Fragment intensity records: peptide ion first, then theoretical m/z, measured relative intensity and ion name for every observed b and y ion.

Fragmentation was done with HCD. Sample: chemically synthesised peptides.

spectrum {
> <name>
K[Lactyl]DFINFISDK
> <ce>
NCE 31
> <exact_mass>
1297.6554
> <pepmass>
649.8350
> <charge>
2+
Ion m/z,I [%],ion
1098.547,37,y(9)
983.520,68,y(8)
950.498,4,b(7)
837.414,32,b(6)
836.451,40,y(7)
723.367,59,y(6)
690.346,1,b(5)
609.324,47,y(5)
576.303,6,b(4)
463.219,60,b(3)
462.256,25,y(4)
362.187,3,y(6)++
349.172,79,y(3)
316.150,100,b(2)
305.166,6,y(5)++
262.140,37,y(2)
147.113,43,y(1)
}

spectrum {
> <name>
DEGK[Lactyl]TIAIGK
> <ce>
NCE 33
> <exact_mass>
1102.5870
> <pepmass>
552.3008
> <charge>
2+
Ion m/z,I [%],ion
859.525,63,y(8)
802.503,9,y(7)
787.383,2,b(7)
716.346,2,b(6)
603.262,3,b(5)
602.387,69,y(6)
502.214,4,b(4)
501.340,24,y(5)
401.755,2,y(7)++
388.255,45,y(4)
317.218,47,y(3)
302.098,6,b(3)
245.077,40,b(2)
204.134,100,y(2)
147.113,26,y(1)
}

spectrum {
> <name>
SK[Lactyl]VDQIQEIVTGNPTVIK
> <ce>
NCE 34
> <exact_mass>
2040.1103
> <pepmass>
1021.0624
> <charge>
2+
Ion m/z,I [%],ion
1753.969,4,y(16)
1654.901,12,y(15)
1539.874,4,y(14)
1411.816,12,y(13)
1298.731,36,y(12)
1170.673,23,y(11)
1113.579,4,b(9)
1041.630,20,y(10)
1000.495,5,b(8)
928.546,39,y(9)
871.452,3,b(7)
829.478,34,y(8)
791.410,4,b(14)++
743.393,12,b(6)
728.430,25,y(7)
671.409,9,y(6)
630.309,16,b(5)
557.366,55,y(5)
502.251,13,b(4)
460.313,2,y(4)
387.224,39,b(3)
359.265,6,y(3)
288.155,100,b(2)
260.197,11,y(2)
147.113,8,y(1)
}

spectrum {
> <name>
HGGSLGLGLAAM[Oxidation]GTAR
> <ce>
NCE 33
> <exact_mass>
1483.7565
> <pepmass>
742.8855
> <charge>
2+
Ion m/z,I [%],ion
1347.705,40,y(15)
1290.683,22,y(14)
1233.662,9,y(13)
1146.630,16,y(12)
1081.546,47,b(12)
1033.546,40,y(11)
976.524,8,y(10)
934.510,6,b(11)
863.440,47,y(9)
806.419,9,y(8)
792.436,26,b(9)
693.335,9,y(7)
679.352,15,b(8)
622.331,20,b(7)
509.247,22,b(6)
452.225,18,b(5)
404.225,9,y(4)
339.141,27,b(4)
252.109,21,b(3)
246.156,8,y(2)
195.088,100,b(2)
175.119,46,y(1)
}

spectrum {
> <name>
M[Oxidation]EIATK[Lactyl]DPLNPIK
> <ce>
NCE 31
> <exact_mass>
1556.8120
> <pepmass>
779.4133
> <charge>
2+
Ion m/z,I [%],ion
1281.741,5,y(11)
1168.657,55,y(10)
1097.620,23,y(9)
1087.534,1,b(9)
996.572,24,y(8)
877.397,6,b(7)
796.456,42,y(7)
681.429,33,y(6)
584.832,3,y(10)++
562.254,3,b(5)
544.271,55,b(9)++
471.293,12,y(4)
461.206,21,b(4)
439.202,2,b(7)++
390.169,100,b(3)
357.250,71,y(3)
341.218,5,y(6)++
277.085,98,b(2)
260.197,6,y(2)
147.113,54,y(1)
}

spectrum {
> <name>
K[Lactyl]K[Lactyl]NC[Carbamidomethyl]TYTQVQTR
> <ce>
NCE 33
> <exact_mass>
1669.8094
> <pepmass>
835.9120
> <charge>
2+
Ion m/z,I [%],ion
996.511,86,y(8)
895.463,75,y(7)
732.400,79,y(6)
631.352,38,y(5)
515.282,48,b(3)
503.294,42,y(4)
404.225,63,y(3)
401.239,100,b(2)
276.167,30,y(2)
175.119,28,y(1)
}

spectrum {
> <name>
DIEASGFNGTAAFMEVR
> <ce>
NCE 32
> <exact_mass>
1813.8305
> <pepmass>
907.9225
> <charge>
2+
Ion m/z,I [%],ion
1586.727,5,y(15)
1457.684,5,y(14)
1386.647,28,y(13)
1299.615,45,y(12)
1281.575,2,b(13)
1242.594,11,y(11)
1095.525,43,y(10)
1063.469,3,b(11)
992.432,11,b(10)
981.482,42,y(9)
924.461,27,y(8)
850.409,9,y(16)++
834.363,3,b(8)
823.413,27,y(7)
793.867,4,y(15)++
752.376,18,y(6)
720.320,2,b(7)
693.827,5,y(13)++
681.339,22,y(5)
534.270,15,y(4)
429.198,35,b(4)
403.230,22,y(3)
358.161,70,b(3)
274.187,27,y(2)
229.118,72,b(2)
175.119,100,y(1)
}

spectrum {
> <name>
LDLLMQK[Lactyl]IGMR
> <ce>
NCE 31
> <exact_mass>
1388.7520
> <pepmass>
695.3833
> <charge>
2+
Ion m/z,I [%],ion
1276.675,14,y(10)
1048.564,23,y(8)
935.480,100,y(7)
804.440,23,y(6)
676.381,21,y(5)
514.296,10,b(8)++
476.265,14,y(4)
455.286,6,b(4)
363.181,10,y(3)
342.202,90,b(3)
306.159,13,y(2)
229.118,36,b(2)
175.119,63,y(1)
}

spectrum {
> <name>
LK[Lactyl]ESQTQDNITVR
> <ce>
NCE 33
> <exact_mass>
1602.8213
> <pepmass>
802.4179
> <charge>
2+
Ion m/z,I [%],ion
1490.745,2,y(12)
1290.628,100,y(11)
1229.601,2,b(10)
1161.586,75,y(10)
1116.517,1,b(9)
1074.554,19,y(9)
1002.474,1,b(8)
946.495,48,y(8)
887.447,1,b(7)
845.448,24,y(7)
745.876,2,y(12)++
717.389,18,y(6)
658.341,2,b(5)
615.304,5,b(10)++
602.362,31,y(5)
530.282,3,b(4)
488.319,7,y(4)
444.227,1,b(7)++
443.250,24,b(3)
375.235,25,y(3)
314.207,62,b(2)
274.187,7,y(2)
175.119,28,y(1)
}

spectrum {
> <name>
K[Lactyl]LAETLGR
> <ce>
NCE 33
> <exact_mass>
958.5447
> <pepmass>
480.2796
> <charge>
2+
Ion m/z,I [%],ion
785.440,1,b(7)
759.436,30,y(7)
646.352,100,y(6)
575.315,16,y(5)
446.272,14,y(4)
385.245,9,b(3)
380.222,1,y(7)++
345.224,3,y(3)
314.207,9,b(2)
232.140,3,y(2)
175.119,8,y(1)
}

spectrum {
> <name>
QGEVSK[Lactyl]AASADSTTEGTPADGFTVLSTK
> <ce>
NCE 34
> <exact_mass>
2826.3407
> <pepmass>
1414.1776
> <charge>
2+
Ion m/z,I [%],ion
1293.668,20,y(13)
1135.599,100,y(11)
967.509,26,y(9)
852.483,71,y(8)
648.393,27,y(6)
547.345,21,y(5)
448.277,45,y(4)
335.193,18,y(3)
315.130,26,b(3)
248.160,19,y(2)
186.087,18,b(2)
}

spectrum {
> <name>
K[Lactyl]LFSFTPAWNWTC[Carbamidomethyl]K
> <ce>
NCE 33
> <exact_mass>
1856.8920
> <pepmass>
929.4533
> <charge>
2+
Ion m/z,I [%],ion
964.514,3,b(8)
796.424,3,b(6)
655.803,19,y(10)++
548.308,7,b(4)
461.276,86,b(3)
314.207,100,b(2)
147.113,11,y(1)
}